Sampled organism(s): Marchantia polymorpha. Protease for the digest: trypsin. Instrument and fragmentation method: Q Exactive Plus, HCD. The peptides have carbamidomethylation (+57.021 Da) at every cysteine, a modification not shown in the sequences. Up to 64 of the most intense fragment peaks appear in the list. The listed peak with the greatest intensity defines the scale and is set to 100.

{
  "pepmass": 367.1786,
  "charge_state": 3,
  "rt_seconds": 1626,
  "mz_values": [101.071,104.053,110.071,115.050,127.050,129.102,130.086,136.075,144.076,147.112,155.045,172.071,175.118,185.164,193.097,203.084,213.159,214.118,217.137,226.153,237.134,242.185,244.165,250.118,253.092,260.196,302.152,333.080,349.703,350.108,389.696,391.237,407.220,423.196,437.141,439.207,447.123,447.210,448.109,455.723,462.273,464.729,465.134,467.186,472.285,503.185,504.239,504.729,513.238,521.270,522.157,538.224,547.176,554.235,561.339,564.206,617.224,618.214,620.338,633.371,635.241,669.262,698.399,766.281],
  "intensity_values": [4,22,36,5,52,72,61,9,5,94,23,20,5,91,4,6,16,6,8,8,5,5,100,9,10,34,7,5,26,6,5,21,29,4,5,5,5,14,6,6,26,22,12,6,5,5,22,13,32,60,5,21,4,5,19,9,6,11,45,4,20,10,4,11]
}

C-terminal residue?
Lysine (K).

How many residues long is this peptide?
Peptide length = 10 residues.

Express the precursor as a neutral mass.
Result 1098.514 Da; calc: (m/z − 1.00728) × 3.

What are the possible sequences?
GNDDHVAMIK
Confidence: 99%

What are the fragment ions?
- y1, 147.112
- y2, 260.196
- y3, 391.237
- y4, 462.273
- y5, 561.339
- y6, 698.399
- y6^2, 349.703
- y7^2, 407.220
- y8^2, 464.729
- b2, 172.071
- y1-H2O, 129.102
- y1-NH3, 130.086
- y2-H2O, 242.185
- y8-H2O^2, 455.723
- y9-NH3^2, 513.238
- b2-NH3, 155.045
- b5-NH3, 522.157
- a2, 144.076
- internal-VAM, 302.152
- internal-DHVA, 423.196
- internal-HVAM, 439.207
- internal-DDHV, 467.186
- imm M, 104.053
- imm H, 110.071

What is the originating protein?
14-3-3 domain-containing protein (AXG93_1130s1190, A0A176VJA6), residues 80 to 89.

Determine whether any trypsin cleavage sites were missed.
None.

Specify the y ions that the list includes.
y1, y2, y3, y4, y5, y6, y7 and y8.